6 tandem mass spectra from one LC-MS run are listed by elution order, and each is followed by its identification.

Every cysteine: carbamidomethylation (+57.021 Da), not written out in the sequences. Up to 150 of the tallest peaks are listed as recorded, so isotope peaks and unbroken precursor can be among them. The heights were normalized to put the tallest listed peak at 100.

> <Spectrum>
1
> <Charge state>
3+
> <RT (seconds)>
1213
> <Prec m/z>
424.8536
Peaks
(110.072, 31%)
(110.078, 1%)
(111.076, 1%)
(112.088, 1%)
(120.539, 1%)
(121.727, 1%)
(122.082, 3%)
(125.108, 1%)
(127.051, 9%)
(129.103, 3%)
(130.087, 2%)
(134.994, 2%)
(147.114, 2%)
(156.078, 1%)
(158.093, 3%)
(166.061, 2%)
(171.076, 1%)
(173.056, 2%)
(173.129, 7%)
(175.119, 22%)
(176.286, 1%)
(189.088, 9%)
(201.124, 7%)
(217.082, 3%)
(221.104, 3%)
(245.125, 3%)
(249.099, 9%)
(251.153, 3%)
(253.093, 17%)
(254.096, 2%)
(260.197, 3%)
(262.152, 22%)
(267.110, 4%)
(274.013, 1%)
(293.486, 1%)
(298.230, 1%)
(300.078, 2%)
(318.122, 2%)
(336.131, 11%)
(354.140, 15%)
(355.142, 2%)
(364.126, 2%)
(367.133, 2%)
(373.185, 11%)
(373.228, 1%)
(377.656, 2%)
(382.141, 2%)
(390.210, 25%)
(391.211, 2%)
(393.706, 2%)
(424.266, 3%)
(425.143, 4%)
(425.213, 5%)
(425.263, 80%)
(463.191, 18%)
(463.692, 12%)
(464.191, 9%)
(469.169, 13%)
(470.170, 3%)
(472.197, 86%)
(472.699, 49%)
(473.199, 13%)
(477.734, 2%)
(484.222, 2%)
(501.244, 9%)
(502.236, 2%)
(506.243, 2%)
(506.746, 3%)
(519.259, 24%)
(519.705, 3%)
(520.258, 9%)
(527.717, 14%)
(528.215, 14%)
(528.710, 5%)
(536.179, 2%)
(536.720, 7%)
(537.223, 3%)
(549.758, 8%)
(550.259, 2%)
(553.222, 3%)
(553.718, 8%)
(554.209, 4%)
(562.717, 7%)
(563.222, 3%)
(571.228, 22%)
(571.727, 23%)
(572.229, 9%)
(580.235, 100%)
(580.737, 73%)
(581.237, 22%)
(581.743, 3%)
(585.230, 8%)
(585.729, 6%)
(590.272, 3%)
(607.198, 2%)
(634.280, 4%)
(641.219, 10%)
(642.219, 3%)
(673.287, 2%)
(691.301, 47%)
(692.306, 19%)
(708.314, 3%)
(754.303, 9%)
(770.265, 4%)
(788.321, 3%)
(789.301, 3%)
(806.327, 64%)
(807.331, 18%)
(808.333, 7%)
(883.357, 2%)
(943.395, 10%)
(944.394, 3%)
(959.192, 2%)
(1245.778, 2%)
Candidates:
1. LSEHDGDEQSR 99%
What each peak is: immonium H (110.07), immonium H M+1 (111.08), immonium R-NH3 (112.09), y1-NH3 (158.09), int(DG) (173.06), a2 (173.13), y1 (175.12), int(SE-CO) (189.09), b2 (201.12), int(SE) (217.08), y2-NH3 (245.13), int(EH-H2O) (249.10), int(HD) (253.09), int(HD) M+1 (254.10), y2 (262.15), int(EH) (267.11), int(SEH-H2O) (336.13), int(SEH) (354.14), int(SEH) M+1 (355.14), y3-NH3 (373.19), b7++ (377.66), y3 (390.21), y3 M+1 (391.21), int(HDGD) (425.14), y8-H2O++ (463.19), y8-H2O++ M+1 (463.69), y8-H2O++ M+2 (464.19), int(SEHD) (469.17), int(SEHD) M+1 (470.17), y8++ (472.20), y8++ M+1 (472.70), y8++ M+2 (473.20), y4-H2O (501.24), y4 (519.26), y4 M+1 (520.26), y9-H2O++ (527.72), y9-H2O++ M+1 (528.22), y9++ (536.72), y9++ M+1 (537.22), y10-H2O++ (571.23), y10-NH3++ (571.73), y10-NH3++ M+1 (572.23), y10++ (580.24), y10++ M+1 (580.74), y10++ M+2 (581.24), y10++ M+3 (581.74), y5 (634.28), y6-H2O (673.29), y6 (691.30), y6 M+1 (692.31), b7 (754.30), y7-H2O (788.32), y7-NH3 (789.30), y7 (806.33), y7 M+1 (807.33), y7 M+2 (808.33), b8 (883.36), y8 (943.40), y8 M+1 (944.39)

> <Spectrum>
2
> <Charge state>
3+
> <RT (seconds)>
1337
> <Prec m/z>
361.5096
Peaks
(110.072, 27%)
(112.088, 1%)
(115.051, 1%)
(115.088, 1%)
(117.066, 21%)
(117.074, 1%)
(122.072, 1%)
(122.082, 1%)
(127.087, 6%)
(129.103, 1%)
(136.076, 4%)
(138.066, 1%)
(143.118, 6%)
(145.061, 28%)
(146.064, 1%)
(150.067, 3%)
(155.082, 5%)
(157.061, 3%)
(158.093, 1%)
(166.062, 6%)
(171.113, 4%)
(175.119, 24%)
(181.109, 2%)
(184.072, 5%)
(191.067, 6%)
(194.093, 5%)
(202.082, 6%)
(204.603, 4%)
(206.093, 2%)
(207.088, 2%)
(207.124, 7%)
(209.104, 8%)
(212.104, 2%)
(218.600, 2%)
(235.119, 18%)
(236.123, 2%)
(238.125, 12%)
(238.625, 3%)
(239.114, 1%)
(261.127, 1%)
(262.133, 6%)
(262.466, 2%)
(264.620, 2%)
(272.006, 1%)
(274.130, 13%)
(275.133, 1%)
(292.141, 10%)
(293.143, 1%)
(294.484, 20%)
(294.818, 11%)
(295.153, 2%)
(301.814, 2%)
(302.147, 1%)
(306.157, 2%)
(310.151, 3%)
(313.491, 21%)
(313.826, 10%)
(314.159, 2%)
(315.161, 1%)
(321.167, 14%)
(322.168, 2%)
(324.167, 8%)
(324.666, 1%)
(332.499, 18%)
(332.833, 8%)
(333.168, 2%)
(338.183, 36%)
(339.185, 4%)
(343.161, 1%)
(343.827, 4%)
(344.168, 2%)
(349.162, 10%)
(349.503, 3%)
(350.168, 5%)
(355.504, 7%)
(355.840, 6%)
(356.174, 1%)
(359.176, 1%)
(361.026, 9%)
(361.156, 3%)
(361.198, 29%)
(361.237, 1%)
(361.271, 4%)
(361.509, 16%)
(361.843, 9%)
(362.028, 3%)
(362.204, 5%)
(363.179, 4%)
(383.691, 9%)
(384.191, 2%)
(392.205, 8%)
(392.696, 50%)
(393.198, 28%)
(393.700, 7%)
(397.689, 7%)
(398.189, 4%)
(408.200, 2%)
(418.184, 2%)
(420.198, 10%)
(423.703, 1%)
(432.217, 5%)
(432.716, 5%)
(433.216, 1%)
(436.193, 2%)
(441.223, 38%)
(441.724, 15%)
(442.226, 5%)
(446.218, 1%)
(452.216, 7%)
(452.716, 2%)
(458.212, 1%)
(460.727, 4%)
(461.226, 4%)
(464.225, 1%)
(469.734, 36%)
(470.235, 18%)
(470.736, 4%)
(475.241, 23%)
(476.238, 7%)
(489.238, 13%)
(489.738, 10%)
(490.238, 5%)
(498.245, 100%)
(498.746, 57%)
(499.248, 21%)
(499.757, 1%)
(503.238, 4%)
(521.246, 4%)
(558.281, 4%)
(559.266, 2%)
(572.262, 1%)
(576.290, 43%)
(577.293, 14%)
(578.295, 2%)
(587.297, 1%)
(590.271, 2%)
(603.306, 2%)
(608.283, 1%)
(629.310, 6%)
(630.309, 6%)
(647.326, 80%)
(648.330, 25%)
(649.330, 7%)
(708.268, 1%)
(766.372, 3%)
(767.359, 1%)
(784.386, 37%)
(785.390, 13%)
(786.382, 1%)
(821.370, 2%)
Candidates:
1. SGGPHATHYR 99%
What each peak is: immonium H (110.07), immonium R-NH3 (112.09), int(GG) (115.05), a2 (117.07), int(GP-CO) (127.09), immonium Y (136.08), b2 (145.06), b2 M+1 (146.06), int(GP) (155.08), y1-NH3 (158.09), y1 (175.12), int(HA-CO) (181.11), b3-H2O (184.07), b3 (202.08), int(PH-CO) (207.12), int(HA) (209.10), int(GGP) (212.10), b5++ (218.60), int(PH) (235.12), int(PH) M+1 (236.12), y3++ (238.13), y3++ M+1 (238.63), int(TH) (239.11), int(GPH) (292.14), int(GPH) M+1 (293.14), y7+++ (294.48), y7+++ M+1 (294.82), y7+++ M+2 (295.15), int(PHA) (306.16), int(HAT) (310.15), y8+++ (313.49), y8+++ M+1 (313.83), y8+++ M+2 (314.16), y5++ (324.17), y5++ M+1 (324.67), y9+++ (332.50), y9+++ M+1 (332.83), y9+++ M+2 (333.17), y2 (338.18), y2 M+1 (339.19), int(GGPH) (349.16), int(GGPH) M+1 (350.17), p-H2O+++ (355.50), p-H2O+++ M+1 (355.84), p-H2O+++ M+2 (356.17), p+++ (361.51), p+++ M+1 (361.84), int(GPHA) (363.18), y6-H2O++ (383.69), y6-H2O++ M+1 (384.19), y6++ (392.70), y6++ M+1 (393.20), y6++ M+2 (393.70), a5 (408.20), b5-H2O (418.18), y7-H2O++ (432.22), y7-H2O++ M+1 (432.72), y7-H2O++ M+2 (433.22), b5 (436.19), y7++ (441.22), y7++ M+1 (441.72), y7++ M+2 (442.23), y3-NH3 (458.21), y8-H2O++ (460.73), y8-H2O++ M+1 (461.23), y8++ (469.73), y8++ M+1 (470.24), y8++ M+2 (470.74), y3 (475.24), y9-H2O++ (489.24), y9-H2O++ M+1 (489.74), y9-H2O++ M+2 (490.24), y9++ (498.25), y9++ M+1 (498.75), y9++ M+2 (499.25), y4-H2O (558.28), y4-NH3 (559.27), y4 (576.29), y4 M+1 (577.29), y4 M+2 (578.30), b7-H2O (590.27), b7 (608.28), y5-H2O (629.31), y5 (647.33), y5 M+1 (648.33), y5 M+2 (649.33), y6-H2O (766.37), y6-NH3 (767.36), y6 (784.39), y6 M+1 (785.39)

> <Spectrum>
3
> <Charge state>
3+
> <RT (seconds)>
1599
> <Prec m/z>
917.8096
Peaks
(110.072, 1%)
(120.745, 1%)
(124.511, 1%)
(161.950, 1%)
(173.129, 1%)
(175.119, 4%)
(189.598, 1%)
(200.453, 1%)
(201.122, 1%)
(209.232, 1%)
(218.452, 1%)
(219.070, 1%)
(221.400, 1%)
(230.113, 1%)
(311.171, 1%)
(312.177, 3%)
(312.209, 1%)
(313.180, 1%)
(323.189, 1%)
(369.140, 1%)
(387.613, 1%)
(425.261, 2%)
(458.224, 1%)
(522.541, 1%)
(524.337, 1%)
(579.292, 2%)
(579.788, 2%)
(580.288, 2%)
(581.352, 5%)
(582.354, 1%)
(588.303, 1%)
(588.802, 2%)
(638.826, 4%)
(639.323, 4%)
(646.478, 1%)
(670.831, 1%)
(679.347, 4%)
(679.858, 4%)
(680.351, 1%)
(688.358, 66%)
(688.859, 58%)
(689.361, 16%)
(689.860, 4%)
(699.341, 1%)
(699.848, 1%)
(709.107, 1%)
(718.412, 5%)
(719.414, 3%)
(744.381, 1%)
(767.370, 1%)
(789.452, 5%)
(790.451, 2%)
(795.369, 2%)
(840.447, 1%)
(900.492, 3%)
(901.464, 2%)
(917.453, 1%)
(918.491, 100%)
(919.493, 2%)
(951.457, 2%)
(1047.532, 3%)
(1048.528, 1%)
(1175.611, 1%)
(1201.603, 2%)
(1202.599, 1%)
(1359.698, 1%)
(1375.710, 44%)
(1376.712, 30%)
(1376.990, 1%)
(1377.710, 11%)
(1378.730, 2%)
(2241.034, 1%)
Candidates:
1. [+43.0058]-MPWKPGPHRVFVTQEEAHGVLHR 90%
What each peak is: immonium H (110.07), int(VT-CO) (173.13), y1 (175.12), int(VT) (201.12), int(TQ) (230.11), y2 (312.18), y2 M+1 (313.18), y3 (425.26), int(VTQE) (458.22), y4 (524.34), y10-H2O++ (579.29), y10-NH3++ (579.79), y10-NH3++ M+1 (580.29), y5 (581.35), y5 M+1 (582.35), y10++ (588.30), y11++ (638.83), y11++ M+1 (639.32), y12-H2O++ (679.35), b11-H2O++ (679.86), y12++ (688.36), y12++ M+1 (688.86), y12++ M+2 (689.36), y12++ M+3 (689.86), y6 (718.41), y6 M+1 (719.41), y7 (789.45), y7 M+1 (790.45), y8-H2O (900.49), y8-NH3 (901.46), y9 (1047.53), y9 M+1 (1048.53), y10 (1175.61), b11-NH3 (1359.70), y12 (1375.71), y12 M+1 (1376.71), y12 M+2 (1377.71)

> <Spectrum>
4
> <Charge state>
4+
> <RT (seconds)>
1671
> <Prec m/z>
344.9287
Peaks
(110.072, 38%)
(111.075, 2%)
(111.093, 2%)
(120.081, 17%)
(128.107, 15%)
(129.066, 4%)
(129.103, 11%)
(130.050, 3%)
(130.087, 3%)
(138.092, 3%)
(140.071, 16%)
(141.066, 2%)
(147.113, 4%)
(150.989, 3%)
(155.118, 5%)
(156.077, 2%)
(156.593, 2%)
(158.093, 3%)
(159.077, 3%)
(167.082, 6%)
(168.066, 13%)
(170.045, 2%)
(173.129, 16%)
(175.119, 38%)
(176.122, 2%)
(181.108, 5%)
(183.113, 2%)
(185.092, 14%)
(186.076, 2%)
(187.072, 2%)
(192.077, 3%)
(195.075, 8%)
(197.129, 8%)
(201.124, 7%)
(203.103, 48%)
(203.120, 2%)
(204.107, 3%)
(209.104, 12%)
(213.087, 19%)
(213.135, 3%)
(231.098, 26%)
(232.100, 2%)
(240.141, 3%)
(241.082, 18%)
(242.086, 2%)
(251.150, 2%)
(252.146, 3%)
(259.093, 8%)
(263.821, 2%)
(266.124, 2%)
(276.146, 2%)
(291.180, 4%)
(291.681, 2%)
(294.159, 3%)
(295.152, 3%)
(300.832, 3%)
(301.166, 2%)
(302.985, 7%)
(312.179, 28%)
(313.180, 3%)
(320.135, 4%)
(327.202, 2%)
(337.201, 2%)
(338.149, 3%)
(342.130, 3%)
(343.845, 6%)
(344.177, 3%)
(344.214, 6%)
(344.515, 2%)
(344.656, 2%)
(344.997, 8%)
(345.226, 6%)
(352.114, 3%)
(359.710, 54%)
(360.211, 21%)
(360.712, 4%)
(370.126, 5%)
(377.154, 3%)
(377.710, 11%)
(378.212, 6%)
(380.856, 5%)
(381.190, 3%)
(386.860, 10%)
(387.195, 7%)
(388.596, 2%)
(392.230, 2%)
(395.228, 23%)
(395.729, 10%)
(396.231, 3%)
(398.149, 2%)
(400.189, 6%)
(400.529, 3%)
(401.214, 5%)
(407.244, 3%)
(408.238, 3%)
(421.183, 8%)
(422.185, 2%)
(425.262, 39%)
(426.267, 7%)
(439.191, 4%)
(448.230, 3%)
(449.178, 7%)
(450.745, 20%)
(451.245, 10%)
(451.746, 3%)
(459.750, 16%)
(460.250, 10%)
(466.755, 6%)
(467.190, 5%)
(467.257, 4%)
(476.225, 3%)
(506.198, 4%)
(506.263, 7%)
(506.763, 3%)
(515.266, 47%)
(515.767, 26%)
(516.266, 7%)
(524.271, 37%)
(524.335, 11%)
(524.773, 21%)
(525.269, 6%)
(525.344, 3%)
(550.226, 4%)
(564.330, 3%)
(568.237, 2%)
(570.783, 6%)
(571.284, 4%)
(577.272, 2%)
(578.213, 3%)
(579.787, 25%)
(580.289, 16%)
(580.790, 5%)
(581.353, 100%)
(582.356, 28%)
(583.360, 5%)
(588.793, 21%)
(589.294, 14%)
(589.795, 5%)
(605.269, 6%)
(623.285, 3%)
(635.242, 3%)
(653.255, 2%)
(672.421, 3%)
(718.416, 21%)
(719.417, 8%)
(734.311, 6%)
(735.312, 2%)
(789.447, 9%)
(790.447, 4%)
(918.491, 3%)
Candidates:
1. VTQ[+0.9840]EEAHGVLHR 99%
What each peak is: immonium H (110.07), immonium H M+1 (111.08), y2++ (156.59), y1-NH3 (158.09), a2 (173.13), y1 (175.12), y1 M+1 (176.12), int(AH-CO) (181.11), b2-H2O (183.11), b2 (201.12), int(TQ[+0.9840]-CO) (203.10), int(TQ[+0.9840]-CO) M+1 (204.11), int(AH) (209.10), int(TQ[+0.9840]-H2O) (213.09), y3++ (213.14), int(TQ[+0.9840]) (231.10), int(TQ[+0.9840]) M+1 (232.10), y6+++ (240.14), int(Q[+0.9840]E-H2O) (241.08), int(Q[+0.9840]E-H2O) M+1 (242.09), int(LH) (251.15), int(Q[+0.9840]E) (259.09), y7+++ (263.82), int(AHG) (266.12), y5++ (291.18), y5++ M+1 (291.68), y2-NH3 (295.15), y2 (312.18), y2 M+1 (313.18), int(EAH-H2O) (320.14), int(EAH) (338.15), y6++ (359.71), y6++ M+1 (360.21), y6++ M+2 (360.71), y7++ (395.23), y7++ M+1 (395.73), y7++ M+2 (396.23), int(HGVL) (407.24), y3-NH3 (408.24), y3 (425.26), y3 M+1 (426.27), y8-H2O++ (450.75), y8-H2O++ M+1 (451.25), y8-H2O++ M+2 (451.75), y8++ (459.75), y8++ M+1 (460.25), int(EEAH) (467.19), y9-H2O++ (515.27), y9-H2O++ M+1 (515.77), y9-H2O++ M+2 (516.27), y9++ (524.27), y4 (524.34), y9++ M+1 (524.77), y5-NH3 (564.33), y10-H2O++ (579.79), y10-H2O++ M+1 (580.29), y10-H2O++ M+2 (580.79), y5 (581.35), y5 M+1 (582.36), y5 M+2 (583.36), y10++ (588.79), y10++ M+1 (589.29), y10++ M+2 (589.80), y6 (718.42), y6 M+1 (719.42), y7 (789.45), y7 M+1 (790.45), y8 (918.49)

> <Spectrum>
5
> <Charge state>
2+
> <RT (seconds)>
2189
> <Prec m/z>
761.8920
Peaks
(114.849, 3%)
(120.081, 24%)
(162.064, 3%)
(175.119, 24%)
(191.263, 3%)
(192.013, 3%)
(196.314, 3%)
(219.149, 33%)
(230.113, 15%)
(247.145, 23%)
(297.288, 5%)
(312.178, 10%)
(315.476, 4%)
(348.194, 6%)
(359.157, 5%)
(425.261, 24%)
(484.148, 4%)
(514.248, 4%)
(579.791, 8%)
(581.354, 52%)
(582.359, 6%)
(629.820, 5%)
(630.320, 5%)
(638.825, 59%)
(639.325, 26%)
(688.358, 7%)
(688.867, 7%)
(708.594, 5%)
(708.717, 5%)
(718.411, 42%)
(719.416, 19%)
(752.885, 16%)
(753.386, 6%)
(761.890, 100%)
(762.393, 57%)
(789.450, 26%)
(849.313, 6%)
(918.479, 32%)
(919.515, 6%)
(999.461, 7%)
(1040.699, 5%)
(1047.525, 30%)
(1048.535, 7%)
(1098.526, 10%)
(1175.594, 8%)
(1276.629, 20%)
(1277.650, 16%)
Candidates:
1. FVTQEEAHGVLHR 99%
What each peak is: immonium F (120.08), y1 (175.12), a2 (219.15), int(TQ) (230.11), b2 (247.15), y2 (312.18), b3 (348.19), int(TQE) (359.16), y3 (425.26), y10-NH3++ (579.79), y5 (581.35), y5 M+1 (582.36), y11-H2O++ (629.82), y11-H2O++ M+1 (630.32), y11++ (638.83), y11++ M+1 (639.33), y12++ (688.36), y6 (718.41), y6 M+1 (719.42), p-H2O++ (752.89), p-H2O++ M+1 (753.39), p++ (761.89), p++ M+1 (762.39), y7 (789.45), b9 (999.46), y9 (1047.53), y9 M+1 (1048.54), b10 (1098.53), y10 (1175.59), y11 (1276.63)

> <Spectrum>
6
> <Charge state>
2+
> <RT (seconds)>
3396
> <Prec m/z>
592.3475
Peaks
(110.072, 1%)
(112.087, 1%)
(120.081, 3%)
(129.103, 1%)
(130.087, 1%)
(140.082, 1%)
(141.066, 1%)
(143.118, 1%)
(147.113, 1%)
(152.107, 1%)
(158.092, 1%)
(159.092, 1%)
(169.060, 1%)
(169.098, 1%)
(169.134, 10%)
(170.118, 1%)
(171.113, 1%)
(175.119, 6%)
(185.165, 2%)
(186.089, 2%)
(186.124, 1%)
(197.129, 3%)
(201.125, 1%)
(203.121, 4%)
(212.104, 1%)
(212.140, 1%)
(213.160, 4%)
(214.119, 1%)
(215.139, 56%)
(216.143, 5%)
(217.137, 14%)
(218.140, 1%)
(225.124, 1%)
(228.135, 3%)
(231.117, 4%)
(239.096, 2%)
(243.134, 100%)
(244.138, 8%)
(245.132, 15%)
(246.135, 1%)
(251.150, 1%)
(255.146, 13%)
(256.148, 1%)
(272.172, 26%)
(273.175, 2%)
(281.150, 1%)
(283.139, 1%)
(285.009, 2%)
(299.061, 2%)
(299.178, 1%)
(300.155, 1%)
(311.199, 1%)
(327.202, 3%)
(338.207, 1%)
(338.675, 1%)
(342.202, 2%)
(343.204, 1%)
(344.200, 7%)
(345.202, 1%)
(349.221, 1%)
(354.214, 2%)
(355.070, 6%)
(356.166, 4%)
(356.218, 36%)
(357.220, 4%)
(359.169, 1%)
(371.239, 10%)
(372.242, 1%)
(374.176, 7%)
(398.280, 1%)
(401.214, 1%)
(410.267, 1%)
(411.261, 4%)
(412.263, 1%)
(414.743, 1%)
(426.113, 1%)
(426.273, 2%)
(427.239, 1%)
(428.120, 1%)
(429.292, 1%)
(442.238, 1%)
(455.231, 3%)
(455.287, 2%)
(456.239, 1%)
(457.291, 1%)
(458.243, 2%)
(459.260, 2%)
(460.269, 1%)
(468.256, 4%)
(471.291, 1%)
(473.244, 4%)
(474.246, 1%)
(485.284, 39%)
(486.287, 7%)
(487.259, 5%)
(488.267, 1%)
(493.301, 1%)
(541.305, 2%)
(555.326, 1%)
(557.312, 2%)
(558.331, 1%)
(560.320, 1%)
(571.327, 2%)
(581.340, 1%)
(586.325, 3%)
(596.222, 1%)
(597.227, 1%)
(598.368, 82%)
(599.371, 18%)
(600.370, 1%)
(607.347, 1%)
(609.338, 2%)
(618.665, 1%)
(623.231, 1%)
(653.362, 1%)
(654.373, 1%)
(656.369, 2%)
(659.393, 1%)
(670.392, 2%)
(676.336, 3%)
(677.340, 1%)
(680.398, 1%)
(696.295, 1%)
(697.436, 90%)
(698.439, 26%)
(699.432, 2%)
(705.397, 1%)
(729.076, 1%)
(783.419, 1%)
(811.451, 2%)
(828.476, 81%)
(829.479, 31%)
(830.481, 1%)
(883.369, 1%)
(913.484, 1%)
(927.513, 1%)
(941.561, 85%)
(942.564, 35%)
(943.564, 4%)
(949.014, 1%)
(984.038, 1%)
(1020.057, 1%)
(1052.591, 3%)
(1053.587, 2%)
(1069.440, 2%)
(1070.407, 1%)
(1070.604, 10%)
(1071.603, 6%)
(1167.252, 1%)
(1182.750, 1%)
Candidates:
1. LELMVLNVPR 99%
What each peak is: immonium R-NH3 (112.09), y1-NH3 (158.09), int(VP-CO) (169.13), y1 (175.12), int(VL-CO) (185.17), int(NV-CO) (186.12), int(VP) (197.13), int(MV-CO) (203.12), int(VL) (213.16), int(NV) (214.12), a2 (215.14), a2 M+1 (216.14), int(LM-CO) (217.14), int(LM-CO) M+1 (218.14), b2-H2O (225.12), int(LN) (228.14), int(MV) (231.12), b2 (243.13), b2 M+1 (244.14), int(LM) (245.13), int(LM) M+1 (246.14), y2-NH3 (255.15), y2-NH3 M+1 (256.15), y2 (272.17), y2 M+1 (273.18), int(VLN) (327.20), b3-H2O (338.21), int(LMV) (344.20), int(LMV) M+1 (345.20), y6++ (349.22), y3-NH3 (354.21), int(ELM-H2O) (356.17), b3 (356.22), b3 M+1 (357.22), y3 (371.24), y3 M+1 (372.24), int(ELM) (374.18), y7++ (414.74), int(VLNV) (426.27), int(MVLN) (458.24), y4-NH3 (468.26), int(ELMV) (473.24), int(ELMV) M+1 (474.25), y4 (485.28), y4 M+1 (486.29), b4 (487.26), a5 (558.33), y5-NH3 (581.34), b5 (586.33), y5 (598.37), y5 M+1 (599.37), y5 M+2 (600.37), y6 (697.44), y6 M+1 (698.44), y7-NH3 (811.45), y7 (828.48), y7 M+1 (829.48), y7 M+2 (830.48), y8 (941.56), y8 M+1 (942.56), y8 M+2 (943.56), y9-H2O (1052.59), y9-H2O M+1 (1053.59), y9 (1070.60), y9 M+1 (1071.60)

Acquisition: Material from Homo sapiens was analysed. The peptide ions were fragmented by HCD.